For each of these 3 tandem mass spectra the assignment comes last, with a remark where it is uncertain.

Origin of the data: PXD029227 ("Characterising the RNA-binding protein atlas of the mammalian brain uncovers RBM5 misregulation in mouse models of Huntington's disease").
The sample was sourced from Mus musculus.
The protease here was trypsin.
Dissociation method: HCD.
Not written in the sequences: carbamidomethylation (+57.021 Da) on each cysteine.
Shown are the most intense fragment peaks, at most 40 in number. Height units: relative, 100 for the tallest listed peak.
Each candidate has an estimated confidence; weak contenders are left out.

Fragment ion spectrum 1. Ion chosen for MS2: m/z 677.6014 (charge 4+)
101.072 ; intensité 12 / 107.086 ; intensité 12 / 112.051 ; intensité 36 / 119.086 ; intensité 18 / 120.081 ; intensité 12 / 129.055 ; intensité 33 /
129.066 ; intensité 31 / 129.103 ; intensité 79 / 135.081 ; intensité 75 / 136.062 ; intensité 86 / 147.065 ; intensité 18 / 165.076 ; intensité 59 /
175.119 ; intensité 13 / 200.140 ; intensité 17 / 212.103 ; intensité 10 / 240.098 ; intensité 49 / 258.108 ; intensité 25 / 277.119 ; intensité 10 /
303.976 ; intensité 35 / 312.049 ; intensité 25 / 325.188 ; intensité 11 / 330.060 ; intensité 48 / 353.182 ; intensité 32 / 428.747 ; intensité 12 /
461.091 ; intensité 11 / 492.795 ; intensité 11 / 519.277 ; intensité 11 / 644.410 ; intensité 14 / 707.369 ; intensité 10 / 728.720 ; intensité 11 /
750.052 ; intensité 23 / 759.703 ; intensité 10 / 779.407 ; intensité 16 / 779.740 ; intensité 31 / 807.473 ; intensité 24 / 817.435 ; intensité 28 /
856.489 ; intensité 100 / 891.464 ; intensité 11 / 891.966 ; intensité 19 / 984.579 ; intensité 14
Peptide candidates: {"EQLAQQQVHVEM(+15.99)DVAKPDLTAALR at M+1": 0.50, "EQLAQ(+0.98)QQVHVEM(+15.99)DVAKPDLTAALR": 0.15, "EQLAQQ(+0.98)QVHVEM(+15.99)DVAKPDLTAALR": 0.15, "EQLAQQQ(+0.98)VHVEM(+15.99)DVAKPDLTAALR": 0.10, "something unlisted": 0.10}
Precursor neutral mass: 2706.376 Da (M+1 peak)
Fragment annotation, assuming the first:
101.072 ; intensité 12 "Q immonium" / 107.086 ; intensité 12 "n/a" / 112.051 ; intensité 36 "n/a" / 119.086 ; intensité 18 "n/a" / 120.081 ; intensité 12 "n/a" / 129.055 ; intensité 33 "n/a" /
129.066 ; intensité 31 "n/a" / 129.103 ; intensité 79 "n/a" / 135.081 ; intensité 75 "n/a" / 136.062 ; intensité 86 "n/a" / 147.065 ; intensité 18 "n/a" / 165.076 ; intensité 59 "n/a" /
175.119 ; intensité 13 "y1" / 200.140 ; intensité 17 "n/a" / 212.103 ; intensité 10 "n/a" / 240.098 ; intensité 49 "b2-H2O" / 258.108 ; intensité 25 "b2" / 277.119 ; intensité 10 "n/a" /
303.976 ; intensité 35 "n/a" / 312.049 ; intensité 25 "n/a" / 325.188 ; intensité 11 "n/a" / 330.060 ; intensité 48 "n/a" / 353.182 ; intensité 32 "b3-H2O" / 428.747 ; intensité 12 "y8²⁺" /
461.091 ; intensité 11 "n/a" / 492.795 ; intensité 11 "y9²⁺" / 519.277 ; intensité 11 "n/a" / 644.410 ; intensité 14 "y6" / 707.369 ; intensité 10 "n/a" / 728.720 ; intensité 11 "n/a" /
750.052 ; intensité 23 "n/a" / 759.703 ; intensité 10 "b20³⁺" / 779.407 ; intensité 16 "y21³⁺" / 779.740 ; intensité 31 "y21³⁺ 13C" / 807.473 ; intensité 24 "n/a" / 817.435 ; intensité 28 "n/a" /
856.489 ; intensité 100 "y8" / 891.464 ; intensité 11 "y16²⁺" / 891.966 ; intensité 19 "y16²⁺ 13C" / 984.579 ; intensité 14 "y9"

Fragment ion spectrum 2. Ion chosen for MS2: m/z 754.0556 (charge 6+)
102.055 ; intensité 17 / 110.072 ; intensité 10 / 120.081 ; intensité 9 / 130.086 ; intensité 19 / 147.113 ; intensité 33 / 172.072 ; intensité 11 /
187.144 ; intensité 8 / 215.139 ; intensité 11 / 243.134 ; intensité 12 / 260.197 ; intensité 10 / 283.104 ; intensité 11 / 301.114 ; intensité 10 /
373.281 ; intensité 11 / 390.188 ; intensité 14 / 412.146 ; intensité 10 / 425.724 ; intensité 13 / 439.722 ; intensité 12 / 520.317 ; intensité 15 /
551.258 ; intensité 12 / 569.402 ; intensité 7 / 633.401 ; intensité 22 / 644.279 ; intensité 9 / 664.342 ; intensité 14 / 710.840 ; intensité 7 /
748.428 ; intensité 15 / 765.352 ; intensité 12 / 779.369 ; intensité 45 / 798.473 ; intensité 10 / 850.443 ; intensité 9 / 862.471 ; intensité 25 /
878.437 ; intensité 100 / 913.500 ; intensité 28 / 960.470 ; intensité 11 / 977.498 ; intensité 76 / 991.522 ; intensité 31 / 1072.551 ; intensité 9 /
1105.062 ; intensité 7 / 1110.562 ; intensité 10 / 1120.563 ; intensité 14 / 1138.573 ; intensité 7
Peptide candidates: no confident match
Precursor neutral mass: 4518.290 Da

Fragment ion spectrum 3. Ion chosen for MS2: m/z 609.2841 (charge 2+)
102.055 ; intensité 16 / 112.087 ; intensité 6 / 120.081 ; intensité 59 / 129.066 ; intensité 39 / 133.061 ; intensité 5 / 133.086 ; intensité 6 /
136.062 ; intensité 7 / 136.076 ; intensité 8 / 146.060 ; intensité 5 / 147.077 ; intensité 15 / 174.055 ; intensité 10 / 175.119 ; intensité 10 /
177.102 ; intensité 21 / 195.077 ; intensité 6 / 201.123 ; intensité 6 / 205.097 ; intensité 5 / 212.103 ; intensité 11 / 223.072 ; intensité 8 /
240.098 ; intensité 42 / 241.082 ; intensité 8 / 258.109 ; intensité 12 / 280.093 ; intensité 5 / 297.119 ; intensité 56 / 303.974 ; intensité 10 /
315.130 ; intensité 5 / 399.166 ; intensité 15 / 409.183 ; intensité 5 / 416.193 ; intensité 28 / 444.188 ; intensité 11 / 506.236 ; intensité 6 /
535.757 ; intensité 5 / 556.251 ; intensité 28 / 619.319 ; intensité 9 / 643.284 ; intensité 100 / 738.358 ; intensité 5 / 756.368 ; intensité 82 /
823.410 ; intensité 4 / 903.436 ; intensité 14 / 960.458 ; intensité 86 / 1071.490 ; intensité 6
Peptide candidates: {"EQGFLSYW(+31.99)R": 0.90}
Elemental formula: C56H76N14O17 | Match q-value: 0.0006 | Precursor neutral mass: 1216.554 Da
Fragment annotation:
102.055 ; intensité 16 "a1" / 112.087 ; intensité 6 "R-NH3 immonium" / 120.081 ; intensité 59 "F immonium" / 129.066 ; intensité 39 "n/a" / 133.061 ; intensité 5 "n/a" / 133.086 ; intensité 6 "n/a" /
136.062 ; intensité 7 "n/a" / 136.076 ; intensité 8 "Y immonium" / 146.060 ; intensité 5 "n/a" / 147.077 ; intensité 15 "n/a" / 174.055 ; intensité 10 "n/a" / 175.119 ; intensité 10 "y1" /
177.102 ; intensité 21 "internal GF-CO" / 195.077 ; intensité 6 "n/a" / 201.123 ; intensité 6 "internal LS" / 205.097 ; intensité 5 "internal GF" / 212.103 ; intensité 11 "n/a" / 223.072 ; intensité 8 "n/a" /
240.098 ; intensité 42 "b2-H2O" / 241.082 ; intensité 8 "b2-NH3" / 258.109 ; intensité 12 "b2" / 280.093 ; intensité 5 "n/a" / 297.119 ; intensité 56 "b3-H2O" / 303.974 ; intensité 10 "n/a" /
315.130 ; intensité 5 "b3" / 399.166 ; intensité 15 "n/a" / 409.183 ; intensité 5 "n/a" / 416.193 ; intensité 28 "n/a" / 444.188 ; intensité 11 "b4-H2O" / 506.236 ; intensité 6 "n/a" /
535.757 ; intensité 5 "y8-H2O²⁺" / 556.251 ; intensité 28 "y3" / 619.319 ; intensité 9 "n/a" / 643.284 ; intensité 100 "y4" / 738.358 ; intensité 5 "y5-H2O" / 756.368 ; intensité 82 "y5" /
823.410 ; intensité 4 "n/a" / 903.436 ; intensité 14 "y6" / 960.458 ; intensité 86 "y7" / 1071.490 ; intensité 6 "y8-NH3"